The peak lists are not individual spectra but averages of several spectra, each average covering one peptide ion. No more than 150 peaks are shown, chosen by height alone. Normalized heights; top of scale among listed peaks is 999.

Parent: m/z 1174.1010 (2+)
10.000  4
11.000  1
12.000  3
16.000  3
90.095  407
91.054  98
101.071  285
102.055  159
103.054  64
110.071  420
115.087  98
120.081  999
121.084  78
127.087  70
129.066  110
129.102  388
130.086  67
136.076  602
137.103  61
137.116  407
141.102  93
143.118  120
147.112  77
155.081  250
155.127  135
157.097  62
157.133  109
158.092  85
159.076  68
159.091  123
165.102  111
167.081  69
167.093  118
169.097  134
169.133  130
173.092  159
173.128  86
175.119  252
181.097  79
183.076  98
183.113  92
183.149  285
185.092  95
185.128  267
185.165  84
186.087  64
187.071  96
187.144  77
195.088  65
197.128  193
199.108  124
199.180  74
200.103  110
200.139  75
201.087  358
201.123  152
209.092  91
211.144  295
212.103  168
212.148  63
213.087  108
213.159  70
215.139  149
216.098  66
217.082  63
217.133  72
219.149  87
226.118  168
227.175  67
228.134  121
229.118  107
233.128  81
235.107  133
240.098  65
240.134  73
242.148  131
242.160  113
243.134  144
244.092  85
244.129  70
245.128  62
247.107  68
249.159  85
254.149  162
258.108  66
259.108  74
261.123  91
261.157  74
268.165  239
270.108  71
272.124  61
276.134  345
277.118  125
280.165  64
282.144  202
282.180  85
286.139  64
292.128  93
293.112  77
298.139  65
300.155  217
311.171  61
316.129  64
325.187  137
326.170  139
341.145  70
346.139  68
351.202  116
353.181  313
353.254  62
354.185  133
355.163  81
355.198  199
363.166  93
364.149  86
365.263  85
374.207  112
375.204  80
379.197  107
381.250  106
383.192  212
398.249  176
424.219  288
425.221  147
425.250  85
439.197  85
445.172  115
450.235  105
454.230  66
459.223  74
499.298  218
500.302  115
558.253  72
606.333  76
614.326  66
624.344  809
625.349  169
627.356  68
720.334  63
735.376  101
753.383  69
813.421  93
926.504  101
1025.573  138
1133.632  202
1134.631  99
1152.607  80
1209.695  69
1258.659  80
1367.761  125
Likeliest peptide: EAVFQYALYEPGLLEPEGVSK(+8) (0.90)
Modifications: a heavy SILAC label on K21 | Monoisotopic mass: 2346.1875 Da | Bonds covered: 8 of 20 | Source protein: Pyridoxal phosphate phosphatase YigL (yigL, P27848) | Protein positions: 126-146 | Taxon: Escherichia coli
Fragment assignments: {"101.07": "immonium Q", "102.06": "a1", "120.08": "immonium F", "121.08": "immonium F+i", "136.08": "immonium Y", "137.12": "y1-H2O", "155.13": "y1", "173.09": "a2", "183.08": "b2-H2O", "201.09": "b2", "226.12": "GVS-H2O internal", "242.16": "y2", "244.13": "GVS internal", "268.17": "PGL internal", "282.14": "b3-H2O", "286.14": "EGV internal", "300.16": "b3", "363.17": "QYA internal", "375.20": "VFQ internal", "381.25": "PGLL internal", "383.19": "PEGV internal", "398.25": "y4", "439.20": "FQY internal", "558.25": "b5-NH3", "606.33": "y6-H2O", "624.34": "y6", "625.35": "y6+i", "720.33": "b6-H2O", "735.38": "y7-H2O", "753.38": "y7", "1133.63": "y11", "1134.63": "y11+i"}

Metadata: This sample is of Escherichia coli origin. Fragmentation by HCD.